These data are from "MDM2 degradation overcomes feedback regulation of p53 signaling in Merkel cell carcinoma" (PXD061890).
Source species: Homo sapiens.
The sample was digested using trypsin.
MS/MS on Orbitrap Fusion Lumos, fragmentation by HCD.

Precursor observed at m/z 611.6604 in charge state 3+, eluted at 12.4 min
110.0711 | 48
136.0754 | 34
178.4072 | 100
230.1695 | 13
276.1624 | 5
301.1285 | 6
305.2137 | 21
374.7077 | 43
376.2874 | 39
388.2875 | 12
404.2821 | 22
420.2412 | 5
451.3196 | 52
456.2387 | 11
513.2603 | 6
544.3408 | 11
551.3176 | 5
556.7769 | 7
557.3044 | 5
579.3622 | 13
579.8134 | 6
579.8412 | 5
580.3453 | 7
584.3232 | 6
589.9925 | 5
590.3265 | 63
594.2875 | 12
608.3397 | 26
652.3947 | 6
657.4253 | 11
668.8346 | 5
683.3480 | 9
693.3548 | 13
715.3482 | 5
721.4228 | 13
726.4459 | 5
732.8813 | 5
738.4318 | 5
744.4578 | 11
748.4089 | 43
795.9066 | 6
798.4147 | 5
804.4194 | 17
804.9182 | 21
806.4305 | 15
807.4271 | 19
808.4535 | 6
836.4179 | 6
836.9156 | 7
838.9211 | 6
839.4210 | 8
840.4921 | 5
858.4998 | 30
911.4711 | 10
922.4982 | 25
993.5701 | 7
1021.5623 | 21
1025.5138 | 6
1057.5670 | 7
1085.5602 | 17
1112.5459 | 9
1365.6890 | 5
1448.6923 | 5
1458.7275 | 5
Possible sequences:
1. (tmtpro)-VM(ox)GLSNYHC(cam)K(tmtpro), probability 0.99
Mods: a TMTpro tag on the N-terminus, oxidation on M2, carbamidomethylation on C9 and a TMTpro tag on K10; Chemical formula: C67[13C]14H131N17[15N]4O22S2; Monoisotopic mass: 1831.9570 Da; Precursor error: +1.3 ppm; Explained intensity: 64%; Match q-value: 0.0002; Protein: Deubiquitinating protein VCPIP1 (VCPIP1, Q96JH7); Residues: 119-128; Species: Homo sapiens; Stretches of unproven order: H8-C9
Fragment assignments:
451.3196	y1
748.4089	y3
374.7077	y3^2
911.4711	y4
456.2387	y4^2
1025.5138	y5
513.2603	y5^2
1112.5459	y6
556.7769	y6^2
715.3482	y9^2
404.2821	b1
551.3176	b2
608.3397	b3
721.4228	b4
808.4535	b5
922.4982	b6
1085.5602	b7
1365.6890	y9-64
683.3480	y9-64^2
544.3408	b3-64
590.3265	b3-18
657.4253	b4-64
744.4578	b5-64
858.4998	b6-64
1021.5623	b7-64
376.2874	a1
580.3453	a3
1057.5670	a7
301.1285	internal YH
110.0711	imm H
136.0754	imm Y
305.2137	cleaved tag